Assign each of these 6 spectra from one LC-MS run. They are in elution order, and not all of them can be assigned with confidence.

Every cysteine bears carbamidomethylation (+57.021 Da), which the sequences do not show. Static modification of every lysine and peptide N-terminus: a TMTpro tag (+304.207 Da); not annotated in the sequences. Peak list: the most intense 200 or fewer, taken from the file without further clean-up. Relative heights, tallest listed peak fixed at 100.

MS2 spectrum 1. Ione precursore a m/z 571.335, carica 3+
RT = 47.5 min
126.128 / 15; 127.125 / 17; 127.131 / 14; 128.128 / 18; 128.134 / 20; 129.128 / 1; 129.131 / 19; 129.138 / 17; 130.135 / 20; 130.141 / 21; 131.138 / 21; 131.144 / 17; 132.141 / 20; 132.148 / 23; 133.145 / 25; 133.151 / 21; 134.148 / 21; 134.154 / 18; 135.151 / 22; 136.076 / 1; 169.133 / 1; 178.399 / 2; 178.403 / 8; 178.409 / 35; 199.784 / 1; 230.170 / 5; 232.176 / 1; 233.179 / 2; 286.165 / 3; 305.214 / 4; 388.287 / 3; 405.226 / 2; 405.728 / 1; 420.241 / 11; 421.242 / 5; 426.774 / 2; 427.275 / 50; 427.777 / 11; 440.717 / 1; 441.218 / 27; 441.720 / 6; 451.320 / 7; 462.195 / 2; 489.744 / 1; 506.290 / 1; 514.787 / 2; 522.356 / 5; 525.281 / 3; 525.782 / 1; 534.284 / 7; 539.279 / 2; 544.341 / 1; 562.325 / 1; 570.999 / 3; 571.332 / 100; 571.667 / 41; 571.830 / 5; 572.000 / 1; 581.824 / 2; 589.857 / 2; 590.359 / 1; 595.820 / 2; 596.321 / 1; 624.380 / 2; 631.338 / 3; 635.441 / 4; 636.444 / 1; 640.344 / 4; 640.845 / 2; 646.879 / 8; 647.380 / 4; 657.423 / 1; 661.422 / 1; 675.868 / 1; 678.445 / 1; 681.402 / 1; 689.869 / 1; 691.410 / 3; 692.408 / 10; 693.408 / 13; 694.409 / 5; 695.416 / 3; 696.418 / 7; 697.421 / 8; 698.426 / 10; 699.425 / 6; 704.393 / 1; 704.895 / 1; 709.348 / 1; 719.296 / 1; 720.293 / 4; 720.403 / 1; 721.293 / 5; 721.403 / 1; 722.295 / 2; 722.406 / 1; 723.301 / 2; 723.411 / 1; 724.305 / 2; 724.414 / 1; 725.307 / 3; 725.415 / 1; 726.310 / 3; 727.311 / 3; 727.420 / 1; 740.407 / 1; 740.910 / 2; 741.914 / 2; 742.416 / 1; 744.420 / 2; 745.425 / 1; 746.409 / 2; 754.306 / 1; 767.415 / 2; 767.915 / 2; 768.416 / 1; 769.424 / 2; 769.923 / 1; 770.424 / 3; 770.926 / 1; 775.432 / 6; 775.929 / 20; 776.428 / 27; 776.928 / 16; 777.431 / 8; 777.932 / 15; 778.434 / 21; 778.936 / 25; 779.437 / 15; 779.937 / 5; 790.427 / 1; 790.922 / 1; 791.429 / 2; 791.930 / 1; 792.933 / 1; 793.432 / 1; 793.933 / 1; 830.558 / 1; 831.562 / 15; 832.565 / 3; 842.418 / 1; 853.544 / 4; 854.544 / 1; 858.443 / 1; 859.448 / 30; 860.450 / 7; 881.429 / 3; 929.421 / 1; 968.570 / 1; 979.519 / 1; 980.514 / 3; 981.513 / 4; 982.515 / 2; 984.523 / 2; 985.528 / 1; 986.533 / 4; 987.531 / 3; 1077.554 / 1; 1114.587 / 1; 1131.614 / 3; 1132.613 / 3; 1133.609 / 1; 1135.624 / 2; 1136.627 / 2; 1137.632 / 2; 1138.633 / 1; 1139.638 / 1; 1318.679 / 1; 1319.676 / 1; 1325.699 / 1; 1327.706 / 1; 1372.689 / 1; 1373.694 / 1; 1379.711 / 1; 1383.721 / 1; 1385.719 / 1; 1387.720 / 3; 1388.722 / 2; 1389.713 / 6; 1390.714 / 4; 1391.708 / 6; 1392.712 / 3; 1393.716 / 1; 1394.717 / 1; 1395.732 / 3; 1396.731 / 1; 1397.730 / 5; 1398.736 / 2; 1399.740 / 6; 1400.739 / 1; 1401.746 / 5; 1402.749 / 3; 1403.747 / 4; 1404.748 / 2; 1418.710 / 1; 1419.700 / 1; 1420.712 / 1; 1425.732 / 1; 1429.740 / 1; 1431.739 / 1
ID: DNPLDPVLAK plus a sodium ion in place of a proton (+21.982 Da), site not determined
Match probability: 40%
Could also be: none
Neutral mass: 1710.983 Da
Annotation:
451.32  y1
522.36  y2
635.44  y3
831.56  y5
968.57  y6
589.86  y8^2
646.88  y9^2
420.24  b1
534.28  b2
631.34  b3
744.42  b4
881.43  b5
1077.55  b7
506.29  a2
571.33  parent^3
305.21  whole tag
126.13  tag reporter
127.13  tag reporter
127.13  tag reporter
128.13  tag reporter
128.13  tag reporter
129.13  tag reporter
129.13  tag reporter
129.14  tag reporter
130.14  tag reporter
130.14  tag reporter
131.14  tag reporter
131.14  tag reporter
132.14  tag reporter
132.15  tag reporter
133.15  tag reporter
133.15  tag reporter
134.15  tag reporter
134.15  tag reporter
135.15  tag reporter
421.24  b1 iso1
571.67  parent^3 iso1
572.00  parent^3 iso2
590.36  y8^2 iso1
636.44  y3 iso1
647.38  y9^2 iso1
745.43  b4 iso1
832.57  y5 iso1

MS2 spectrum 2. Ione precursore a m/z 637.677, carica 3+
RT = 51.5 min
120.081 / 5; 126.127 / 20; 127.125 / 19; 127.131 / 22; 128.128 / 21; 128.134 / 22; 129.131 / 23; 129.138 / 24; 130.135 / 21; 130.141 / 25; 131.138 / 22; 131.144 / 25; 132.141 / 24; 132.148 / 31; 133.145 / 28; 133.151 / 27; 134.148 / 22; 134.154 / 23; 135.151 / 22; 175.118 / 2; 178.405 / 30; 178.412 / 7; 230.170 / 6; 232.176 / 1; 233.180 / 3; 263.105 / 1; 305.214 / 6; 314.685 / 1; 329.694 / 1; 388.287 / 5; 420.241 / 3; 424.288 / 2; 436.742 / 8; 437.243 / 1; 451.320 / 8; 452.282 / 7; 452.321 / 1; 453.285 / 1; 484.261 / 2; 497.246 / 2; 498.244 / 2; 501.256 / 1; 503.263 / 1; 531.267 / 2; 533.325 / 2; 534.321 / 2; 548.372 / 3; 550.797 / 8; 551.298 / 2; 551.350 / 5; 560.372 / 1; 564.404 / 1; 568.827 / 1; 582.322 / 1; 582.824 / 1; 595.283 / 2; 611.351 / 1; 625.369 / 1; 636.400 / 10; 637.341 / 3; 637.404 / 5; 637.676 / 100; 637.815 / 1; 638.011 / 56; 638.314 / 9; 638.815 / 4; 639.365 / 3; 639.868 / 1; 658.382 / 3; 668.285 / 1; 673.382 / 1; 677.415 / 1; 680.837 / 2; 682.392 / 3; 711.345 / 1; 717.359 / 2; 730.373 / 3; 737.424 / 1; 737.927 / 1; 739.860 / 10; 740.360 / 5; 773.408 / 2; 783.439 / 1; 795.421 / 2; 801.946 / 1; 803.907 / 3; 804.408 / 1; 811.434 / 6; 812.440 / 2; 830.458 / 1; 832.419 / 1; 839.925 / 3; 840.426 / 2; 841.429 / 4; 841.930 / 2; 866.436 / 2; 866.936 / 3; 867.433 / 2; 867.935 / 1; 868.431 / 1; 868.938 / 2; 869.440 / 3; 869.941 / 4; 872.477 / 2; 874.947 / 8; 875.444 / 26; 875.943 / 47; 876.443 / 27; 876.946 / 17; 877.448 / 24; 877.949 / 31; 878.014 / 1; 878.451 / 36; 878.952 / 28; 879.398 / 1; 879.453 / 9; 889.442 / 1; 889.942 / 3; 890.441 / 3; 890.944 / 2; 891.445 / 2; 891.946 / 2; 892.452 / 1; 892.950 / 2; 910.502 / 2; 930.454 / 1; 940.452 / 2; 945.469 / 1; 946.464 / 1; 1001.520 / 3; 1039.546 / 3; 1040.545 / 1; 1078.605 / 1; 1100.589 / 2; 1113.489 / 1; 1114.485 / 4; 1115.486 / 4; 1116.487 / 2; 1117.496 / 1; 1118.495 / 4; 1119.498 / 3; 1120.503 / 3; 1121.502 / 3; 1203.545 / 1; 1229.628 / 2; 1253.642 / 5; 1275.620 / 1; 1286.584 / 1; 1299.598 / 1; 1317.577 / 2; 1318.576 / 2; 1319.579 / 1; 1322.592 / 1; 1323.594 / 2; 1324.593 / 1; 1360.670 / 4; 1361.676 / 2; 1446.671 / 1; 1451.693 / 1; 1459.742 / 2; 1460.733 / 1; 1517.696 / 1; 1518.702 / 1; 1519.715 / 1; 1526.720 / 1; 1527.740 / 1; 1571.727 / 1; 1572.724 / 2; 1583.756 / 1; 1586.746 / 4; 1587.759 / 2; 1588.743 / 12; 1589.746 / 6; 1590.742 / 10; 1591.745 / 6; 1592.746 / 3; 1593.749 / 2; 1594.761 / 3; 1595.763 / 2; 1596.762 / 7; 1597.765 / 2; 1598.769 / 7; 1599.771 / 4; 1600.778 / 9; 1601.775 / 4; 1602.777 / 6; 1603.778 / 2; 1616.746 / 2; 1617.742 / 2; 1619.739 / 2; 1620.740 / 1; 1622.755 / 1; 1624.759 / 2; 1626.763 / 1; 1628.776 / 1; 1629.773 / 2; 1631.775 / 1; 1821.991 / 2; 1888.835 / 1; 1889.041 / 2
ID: none found
Neutral mass: 1910.009 Da

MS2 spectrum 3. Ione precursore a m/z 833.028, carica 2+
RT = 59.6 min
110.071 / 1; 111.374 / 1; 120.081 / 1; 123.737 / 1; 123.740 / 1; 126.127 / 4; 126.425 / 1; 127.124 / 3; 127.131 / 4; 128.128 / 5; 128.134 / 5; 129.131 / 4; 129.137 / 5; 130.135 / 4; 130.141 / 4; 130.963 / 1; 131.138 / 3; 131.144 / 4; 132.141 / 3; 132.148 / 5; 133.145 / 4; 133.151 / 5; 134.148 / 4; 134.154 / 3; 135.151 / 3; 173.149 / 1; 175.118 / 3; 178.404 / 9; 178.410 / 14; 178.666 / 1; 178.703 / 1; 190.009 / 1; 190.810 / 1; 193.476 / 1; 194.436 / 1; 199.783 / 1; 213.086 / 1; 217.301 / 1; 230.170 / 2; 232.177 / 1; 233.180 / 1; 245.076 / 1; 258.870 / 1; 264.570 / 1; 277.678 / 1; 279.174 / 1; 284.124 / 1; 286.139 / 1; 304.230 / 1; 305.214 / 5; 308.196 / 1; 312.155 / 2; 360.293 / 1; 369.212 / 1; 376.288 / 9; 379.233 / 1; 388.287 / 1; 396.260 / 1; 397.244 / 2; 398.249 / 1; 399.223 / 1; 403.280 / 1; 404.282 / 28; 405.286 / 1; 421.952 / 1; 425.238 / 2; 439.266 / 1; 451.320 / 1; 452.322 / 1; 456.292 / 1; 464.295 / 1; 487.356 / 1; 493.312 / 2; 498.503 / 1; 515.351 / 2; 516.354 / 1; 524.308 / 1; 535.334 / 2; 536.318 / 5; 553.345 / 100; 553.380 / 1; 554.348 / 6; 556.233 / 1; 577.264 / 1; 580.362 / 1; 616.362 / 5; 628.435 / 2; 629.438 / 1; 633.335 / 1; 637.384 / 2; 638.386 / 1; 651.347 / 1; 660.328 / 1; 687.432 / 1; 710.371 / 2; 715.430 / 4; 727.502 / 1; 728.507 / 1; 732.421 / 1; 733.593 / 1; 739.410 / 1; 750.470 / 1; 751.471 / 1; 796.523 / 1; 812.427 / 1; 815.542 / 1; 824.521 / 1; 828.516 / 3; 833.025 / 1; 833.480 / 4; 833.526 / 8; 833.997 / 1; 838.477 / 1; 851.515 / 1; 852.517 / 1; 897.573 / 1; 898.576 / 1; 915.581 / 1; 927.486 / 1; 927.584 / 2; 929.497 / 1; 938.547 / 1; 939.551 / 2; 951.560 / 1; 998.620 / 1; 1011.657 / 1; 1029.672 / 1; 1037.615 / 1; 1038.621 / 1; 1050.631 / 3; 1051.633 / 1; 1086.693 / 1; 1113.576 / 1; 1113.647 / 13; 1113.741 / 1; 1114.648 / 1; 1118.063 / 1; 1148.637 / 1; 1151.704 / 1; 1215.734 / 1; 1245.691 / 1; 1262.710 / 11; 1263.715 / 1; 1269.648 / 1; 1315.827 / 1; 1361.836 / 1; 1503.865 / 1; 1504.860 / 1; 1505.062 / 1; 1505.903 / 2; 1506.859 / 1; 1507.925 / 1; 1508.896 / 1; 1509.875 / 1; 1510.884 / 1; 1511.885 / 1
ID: PLLVSTLGEK
Match probability: 75%
Could also be: none
Neutral mass: 1664.041 Da
Annotation:
451.32  y1
580.36  y2
637.38  y3
750.47  y4
851.52  y5
938.55  y6
1037.62  y7
515.35  b2
628.44  b3
727.50  b4
915.58  b6
796.52  b5-H2O
897.57  b6-H2O
487.36  a2
833.03  parent^2
305.21  whole tag
126.13  tag reporter
127.12  tag reporter
127.13  tag reporter
128.13  tag reporter
128.13  tag reporter
129.13  tag reporter
129.14  tag reporter
130.14  tag reporter
130.14  tag reporter
131.14  tag reporter
131.14  tag reporter
132.14  tag reporter
132.15  tag reporter
133.15  tag reporter
133.15  tag reporter
134.15  tag reporter
134.15  tag reporter
135.15  tag reporter
452.32  y1 iso1
516.35  b2 iso1
629.44  b3 iso1
638.39  y3 iso1
852.52  y5 iso1
898.58  b6-H2O iso1

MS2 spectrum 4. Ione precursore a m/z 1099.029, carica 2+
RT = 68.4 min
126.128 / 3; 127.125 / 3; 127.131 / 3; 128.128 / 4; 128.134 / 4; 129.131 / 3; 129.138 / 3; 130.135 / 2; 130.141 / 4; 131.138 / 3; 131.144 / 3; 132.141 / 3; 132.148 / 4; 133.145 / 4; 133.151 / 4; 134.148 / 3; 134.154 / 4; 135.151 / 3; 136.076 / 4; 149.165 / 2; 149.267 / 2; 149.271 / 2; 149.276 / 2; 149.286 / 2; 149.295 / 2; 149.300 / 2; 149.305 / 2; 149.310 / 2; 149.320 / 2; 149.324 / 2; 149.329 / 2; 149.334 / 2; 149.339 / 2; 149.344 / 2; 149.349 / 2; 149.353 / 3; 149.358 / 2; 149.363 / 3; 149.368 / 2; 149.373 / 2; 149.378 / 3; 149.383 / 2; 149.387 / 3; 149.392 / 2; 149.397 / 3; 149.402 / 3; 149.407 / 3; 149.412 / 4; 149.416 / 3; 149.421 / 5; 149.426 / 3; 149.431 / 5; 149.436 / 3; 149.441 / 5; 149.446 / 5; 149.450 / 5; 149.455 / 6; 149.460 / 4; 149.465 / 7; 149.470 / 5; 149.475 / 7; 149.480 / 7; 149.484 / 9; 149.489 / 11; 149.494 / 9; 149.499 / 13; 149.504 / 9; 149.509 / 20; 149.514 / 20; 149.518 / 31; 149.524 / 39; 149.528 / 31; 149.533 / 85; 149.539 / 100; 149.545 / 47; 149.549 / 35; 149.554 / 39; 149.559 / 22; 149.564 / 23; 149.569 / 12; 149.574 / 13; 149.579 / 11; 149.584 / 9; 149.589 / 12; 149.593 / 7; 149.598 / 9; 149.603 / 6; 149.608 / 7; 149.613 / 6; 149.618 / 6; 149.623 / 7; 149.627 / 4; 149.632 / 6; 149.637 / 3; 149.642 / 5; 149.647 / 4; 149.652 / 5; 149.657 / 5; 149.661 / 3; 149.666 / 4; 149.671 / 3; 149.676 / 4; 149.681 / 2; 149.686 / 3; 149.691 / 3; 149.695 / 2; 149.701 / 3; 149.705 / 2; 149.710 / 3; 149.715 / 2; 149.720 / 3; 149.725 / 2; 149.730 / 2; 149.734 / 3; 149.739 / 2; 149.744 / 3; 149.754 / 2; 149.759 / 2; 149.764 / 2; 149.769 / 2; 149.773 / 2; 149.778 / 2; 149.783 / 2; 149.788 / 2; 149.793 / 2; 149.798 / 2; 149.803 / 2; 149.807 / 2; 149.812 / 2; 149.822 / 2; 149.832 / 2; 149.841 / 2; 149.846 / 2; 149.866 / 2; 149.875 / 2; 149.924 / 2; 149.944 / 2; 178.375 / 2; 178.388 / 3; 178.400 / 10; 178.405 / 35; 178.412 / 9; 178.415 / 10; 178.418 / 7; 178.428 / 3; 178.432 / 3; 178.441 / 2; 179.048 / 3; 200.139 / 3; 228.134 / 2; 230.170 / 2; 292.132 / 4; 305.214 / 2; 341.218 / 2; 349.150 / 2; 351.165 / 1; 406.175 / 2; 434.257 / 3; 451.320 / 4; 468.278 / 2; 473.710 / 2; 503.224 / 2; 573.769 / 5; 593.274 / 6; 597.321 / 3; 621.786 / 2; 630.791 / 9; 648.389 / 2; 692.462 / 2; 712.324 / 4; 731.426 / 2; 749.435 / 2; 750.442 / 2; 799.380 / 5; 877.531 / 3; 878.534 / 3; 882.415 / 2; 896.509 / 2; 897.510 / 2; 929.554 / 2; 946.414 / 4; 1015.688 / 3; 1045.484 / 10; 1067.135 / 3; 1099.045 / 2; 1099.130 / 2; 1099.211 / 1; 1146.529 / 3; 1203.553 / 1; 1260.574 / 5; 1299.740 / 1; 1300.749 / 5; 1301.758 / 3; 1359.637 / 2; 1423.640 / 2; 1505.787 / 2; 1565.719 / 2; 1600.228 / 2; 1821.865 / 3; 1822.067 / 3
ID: YESDM[Oxidation]VTGGYAALINLC
Match probability: 80%
Could also be: none
Neutral mass: 2196.043 Da
Annotation:
179.05  y1
292.13  y2
406.18  y3
468.28  b1
597.32  b2
799.38  b4
946.41  b5
1045.48  b6
1146.53  b7
1203.55  b8
1260.57  b9
1423.64  b10
1565.72  b12
882.42  b5-CH4SO
1359.64  b10-CH4SO
136.08  imm Y
305.21  whole tag
126.13  tag reporter
127.13  tag reporter
127.13  tag reporter
128.13  tag reporter
128.13  tag reporter
129.13  tag reporter
129.14  tag reporter
130.14  tag reporter
130.14  tag reporter
131.14  tag reporter
131.14  tag reporter
132.14  tag reporter
132.15  tag reporter
133.15  tag reporter
133.15  tag reporter
134.15  tag reporter
134.15  tag reporter
135.15  tag reporter

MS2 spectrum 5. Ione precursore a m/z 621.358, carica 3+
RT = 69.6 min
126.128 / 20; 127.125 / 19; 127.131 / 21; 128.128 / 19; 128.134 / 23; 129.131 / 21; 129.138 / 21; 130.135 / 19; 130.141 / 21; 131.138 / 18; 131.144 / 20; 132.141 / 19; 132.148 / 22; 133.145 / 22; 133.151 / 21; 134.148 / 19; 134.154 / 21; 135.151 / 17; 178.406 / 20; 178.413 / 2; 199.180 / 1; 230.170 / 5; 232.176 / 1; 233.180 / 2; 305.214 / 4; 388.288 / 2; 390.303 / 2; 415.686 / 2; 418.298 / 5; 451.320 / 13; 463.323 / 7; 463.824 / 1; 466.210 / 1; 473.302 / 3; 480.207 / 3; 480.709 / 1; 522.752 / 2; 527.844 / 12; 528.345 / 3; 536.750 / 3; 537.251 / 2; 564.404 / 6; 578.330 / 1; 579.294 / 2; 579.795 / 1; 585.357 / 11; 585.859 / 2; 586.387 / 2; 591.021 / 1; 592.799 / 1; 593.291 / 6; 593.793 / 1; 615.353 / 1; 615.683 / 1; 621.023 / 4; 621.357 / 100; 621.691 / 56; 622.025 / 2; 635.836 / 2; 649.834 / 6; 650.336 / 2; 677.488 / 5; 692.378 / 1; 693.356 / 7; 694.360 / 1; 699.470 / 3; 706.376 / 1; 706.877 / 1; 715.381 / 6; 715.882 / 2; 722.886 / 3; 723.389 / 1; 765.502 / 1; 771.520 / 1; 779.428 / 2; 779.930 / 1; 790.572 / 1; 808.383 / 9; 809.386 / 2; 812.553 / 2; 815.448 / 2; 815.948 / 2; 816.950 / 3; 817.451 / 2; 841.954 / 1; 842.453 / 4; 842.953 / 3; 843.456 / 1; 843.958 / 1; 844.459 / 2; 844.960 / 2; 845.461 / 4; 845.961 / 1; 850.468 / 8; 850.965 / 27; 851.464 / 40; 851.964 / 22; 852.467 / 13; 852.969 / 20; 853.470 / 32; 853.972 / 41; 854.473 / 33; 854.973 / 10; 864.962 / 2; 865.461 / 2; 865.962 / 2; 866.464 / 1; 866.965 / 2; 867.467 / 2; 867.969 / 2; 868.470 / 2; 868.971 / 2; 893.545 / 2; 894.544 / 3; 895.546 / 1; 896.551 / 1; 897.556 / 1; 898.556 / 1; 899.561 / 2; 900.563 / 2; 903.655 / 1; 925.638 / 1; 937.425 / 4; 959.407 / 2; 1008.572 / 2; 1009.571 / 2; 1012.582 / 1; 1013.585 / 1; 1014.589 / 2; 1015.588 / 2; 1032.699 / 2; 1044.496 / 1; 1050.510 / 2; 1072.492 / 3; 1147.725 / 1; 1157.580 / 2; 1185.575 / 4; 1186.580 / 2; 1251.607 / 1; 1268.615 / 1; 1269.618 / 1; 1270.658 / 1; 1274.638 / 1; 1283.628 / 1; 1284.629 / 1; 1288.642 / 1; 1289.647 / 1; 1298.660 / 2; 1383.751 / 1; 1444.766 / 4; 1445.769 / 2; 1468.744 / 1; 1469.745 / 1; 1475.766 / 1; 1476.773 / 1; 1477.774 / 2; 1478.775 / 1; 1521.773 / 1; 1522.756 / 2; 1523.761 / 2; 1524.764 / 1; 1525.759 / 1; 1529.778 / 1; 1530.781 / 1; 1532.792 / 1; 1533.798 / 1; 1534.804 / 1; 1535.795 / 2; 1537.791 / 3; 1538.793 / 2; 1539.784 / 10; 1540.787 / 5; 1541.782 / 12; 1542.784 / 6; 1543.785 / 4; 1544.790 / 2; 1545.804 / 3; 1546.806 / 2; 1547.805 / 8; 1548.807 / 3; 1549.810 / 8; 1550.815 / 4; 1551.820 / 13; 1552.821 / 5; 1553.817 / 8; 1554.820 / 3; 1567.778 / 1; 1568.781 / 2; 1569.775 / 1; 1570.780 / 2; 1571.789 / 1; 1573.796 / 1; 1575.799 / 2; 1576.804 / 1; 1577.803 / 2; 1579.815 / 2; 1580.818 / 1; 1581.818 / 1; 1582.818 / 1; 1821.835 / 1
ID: ICDDELILIK plus a sodium ion in place of a proton (+21.982 Da), site not determined
Match probability: 90%
Could also be: none
Neutral mass: 1861.052 Da
Annotation:
451.32  y1
564.40  y2
677.49  y3
790.57  y4
903.66  y5
527.84  y6^2
585.36  y7^2
1444.77  y9
722.89  y9^2
418.30  b1
578.33  b2
693.36  b3
808.38  b4
959.41  b5
1072.49  b6
1185.58  b7
1298.66  b8
390.30  a1
1044.50  a6
1157.58  a7
1270.66  a8
615.35  parent-H2O^3
621.36  parent^3
305.21  whole tag
126.13  tag reporter
127.13  tag reporter
127.13  tag reporter
128.13  tag reporter
128.13  tag reporter
129.13  tag reporter
129.14  tag reporter
130.14  tag reporter
130.14  tag reporter
131.14  tag reporter
131.14  tag reporter
132.14  tag reporter
132.15  tag reporter
133.15  tag reporter
133.15  tag reporter
134.15  tag reporter
134.15  tag reporter
135.15  tag reporter
528.35  y6^2 iso1
585.86  y7^2 iso1
615.68  parent-H2O^3 iso1
621.69  parent^3 iso1
622.03  parent^3 iso2
694.36  b3 iso1
723.39  y9^2 iso1
809.39  b4 iso1
1186.58  b7 iso1
1445.77  y9 iso1

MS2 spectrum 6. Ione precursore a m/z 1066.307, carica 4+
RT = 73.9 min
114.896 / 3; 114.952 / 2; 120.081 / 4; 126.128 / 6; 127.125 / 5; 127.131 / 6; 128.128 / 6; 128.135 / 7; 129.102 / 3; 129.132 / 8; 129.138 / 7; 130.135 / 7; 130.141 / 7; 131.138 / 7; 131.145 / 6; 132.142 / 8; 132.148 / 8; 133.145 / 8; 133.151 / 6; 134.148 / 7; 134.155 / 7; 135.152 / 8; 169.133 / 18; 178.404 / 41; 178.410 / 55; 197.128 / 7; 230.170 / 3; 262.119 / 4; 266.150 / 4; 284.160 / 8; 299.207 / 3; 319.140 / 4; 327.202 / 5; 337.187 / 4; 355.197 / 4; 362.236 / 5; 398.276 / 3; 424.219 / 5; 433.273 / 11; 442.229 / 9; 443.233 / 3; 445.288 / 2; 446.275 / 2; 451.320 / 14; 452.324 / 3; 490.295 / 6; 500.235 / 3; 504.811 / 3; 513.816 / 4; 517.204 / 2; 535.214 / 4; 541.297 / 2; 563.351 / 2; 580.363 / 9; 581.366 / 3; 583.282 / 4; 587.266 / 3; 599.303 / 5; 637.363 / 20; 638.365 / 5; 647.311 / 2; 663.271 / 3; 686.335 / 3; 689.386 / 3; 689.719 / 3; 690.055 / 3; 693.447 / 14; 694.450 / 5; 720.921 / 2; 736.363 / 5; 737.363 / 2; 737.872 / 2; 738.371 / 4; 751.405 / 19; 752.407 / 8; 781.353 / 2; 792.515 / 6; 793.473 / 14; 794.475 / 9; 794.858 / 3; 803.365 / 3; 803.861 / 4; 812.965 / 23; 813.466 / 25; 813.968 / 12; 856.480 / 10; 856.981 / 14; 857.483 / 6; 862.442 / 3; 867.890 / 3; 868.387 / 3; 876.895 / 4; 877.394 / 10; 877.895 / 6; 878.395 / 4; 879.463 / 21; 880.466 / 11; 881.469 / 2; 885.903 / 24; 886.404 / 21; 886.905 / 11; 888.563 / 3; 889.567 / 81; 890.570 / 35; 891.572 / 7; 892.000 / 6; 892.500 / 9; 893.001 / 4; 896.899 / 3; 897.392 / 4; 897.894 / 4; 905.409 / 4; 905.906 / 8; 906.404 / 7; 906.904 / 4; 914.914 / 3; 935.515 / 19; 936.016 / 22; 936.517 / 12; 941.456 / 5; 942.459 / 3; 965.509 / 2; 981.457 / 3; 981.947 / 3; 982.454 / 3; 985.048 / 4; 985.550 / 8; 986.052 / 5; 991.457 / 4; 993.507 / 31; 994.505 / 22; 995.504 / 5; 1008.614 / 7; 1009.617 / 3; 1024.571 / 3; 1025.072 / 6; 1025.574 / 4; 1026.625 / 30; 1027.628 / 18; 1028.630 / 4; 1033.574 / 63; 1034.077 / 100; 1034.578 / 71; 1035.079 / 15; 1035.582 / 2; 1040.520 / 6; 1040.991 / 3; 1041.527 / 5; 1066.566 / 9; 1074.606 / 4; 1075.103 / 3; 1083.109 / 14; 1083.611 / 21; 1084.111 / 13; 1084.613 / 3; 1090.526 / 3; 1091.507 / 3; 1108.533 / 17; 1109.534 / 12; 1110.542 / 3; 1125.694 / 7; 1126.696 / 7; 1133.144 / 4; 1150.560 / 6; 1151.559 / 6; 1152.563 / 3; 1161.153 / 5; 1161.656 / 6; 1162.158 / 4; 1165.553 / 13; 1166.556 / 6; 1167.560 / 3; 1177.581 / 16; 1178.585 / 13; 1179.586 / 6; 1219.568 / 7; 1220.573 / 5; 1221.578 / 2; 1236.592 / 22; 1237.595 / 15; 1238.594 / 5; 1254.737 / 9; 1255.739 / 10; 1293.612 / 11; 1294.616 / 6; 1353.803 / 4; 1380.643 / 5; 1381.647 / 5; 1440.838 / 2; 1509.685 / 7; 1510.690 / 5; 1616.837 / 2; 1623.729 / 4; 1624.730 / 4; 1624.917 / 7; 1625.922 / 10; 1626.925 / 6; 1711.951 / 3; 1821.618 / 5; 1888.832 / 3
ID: GAGFNQNN[Deamidated]GAGSENFGLGVVPVSASPSSVEVHPVLEK via the M+1 peak
Match probability: 90%
Could also be: none
Chemical formula: C175[13C]14H296N46[15N]4O61
Monoisotopic mass: 4260.1948 Da
Bonds covered: 32 of 36
Neutral mass: 4261.199 Da (M+1 peak)
Annotation:
451.32  y1
580.36  y2
693.45  y3
792.52  y4
889.57  y5
445.29  y5^2
1026.63  y6
513.82  y6^2
1125.69  y7
563.35  y7^2
1254.74  y8
1353.80  y9
1440.84  y10
720.92  y10^2
1624.92  y12
812.97  y12^2
1711.95  y13
856.48  y13^2
892.00  y14^2
935.52  y15^2
985.05  y16^2
1033.57  y17^2
689.39  y17^3
1083.11  y18^2
1161.15  y20^2
362.24  b1
433.27  b2
490.30  b3
637.36  b4
751.41  b5
879.46  b6
993.51  b7
1108.53  b8
1165.55  b9
1236.59  b10
1293.61  b11
1380.64  b12
1509.69  b13
1623.73  b14
1008.61  y6-H2O
504.81  y6-H2O^2
1024.57  y17-H2O^2
862.44  b6-NH3
1090.53  b8-H2O
1091.51  b8-NH3
1219.57  b10-NH3
965.51  a7
169.13  int. VP-CO
197.13  int. VP
262.12  int. FN
266.15  int. PVS-H2O
284.16  int. PVS
319.14  int. GFN
327.20  int. GLGV
355.20  int. PVSA
442.23  int. PVSAS
500.24  int. PSSVE
599.30  int. PSSVEV
120.08  imm F
126.13  tag reporter
127.13  tag reporter
127.13  tag reporter
128.13  tag reporter
128.14  tag reporter
129.13  tag reporter
129.14  tag reporter
130.14  tag reporter
130.14  tag reporter
131.14  tag reporter
131.15  tag reporter
132.14  tag reporter
132.15  tag reporter
133.15  tag reporter
133.15  tag reporter
134.15  tag reporter
134.16  tag reporter
135.15  tag reporter
443.23  int. PVSAS iso1
452.32  y1 iso1
581.37  y2 iso1
638.37  b4 iso1
689.72  y17^3 iso1
690.06  y17^3 iso2
694.45  y3 iso1
752.41  b5 iso1
813.47  y12^2 iso1
813.97  y12^2 iso2
856.98  y13^2 iso1
857.48  y13^2 iso2
880.47  b6 iso1
881.47  b6 iso2
890.57  y5 iso1
891.57  y5 iso2
892.50  y14^2 iso1
893.00  y14^2 iso2
936.02  y15^2 iso1
936.52  y15^2 iso2
985.55  y16^2 iso1
986.05  y16^2 iso2
994.51  b7 iso1
995.50  b7 iso2
1009.62  y6-H2O iso1
1025.07  y17-H2O^2 iso1
1025.57  y17-H2O^2 iso2
1027.63  y6 iso1
1028.63  y6 iso2
1034.08  y17^2 iso1
1034.58  y17^2 iso2
1035.08  y17^2 iso3
1083.61  y18^2 iso1
1084.11  y18^2 iso2
1084.61  y18^2 iso3
1109.53  b8 iso1
1110.54  b8 iso2
1126.70  y7 iso1
1161.66  y20^2 iso1
1162.16  y20^2 iso2
1166.56  b9 iso1
1167.56  b9 iso2
1220.57  b10-NH3 iso1
1221.58  b10-NH3 iso2
1237.60  b10 iso1
1238.59  b10 iso2
1255.74  y8 iso1
1294.62  b11 iso1
1381.65  b12 iso1
1510.69  b13 iso1
1624.73  b14 iso1
1625.92  y12 iso1
1626.93  y12 iso2

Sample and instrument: Sampled organism(s): Homo sapiens. Digest: trypsin. Measured on Orbitrap Fusion Lumos (HCD).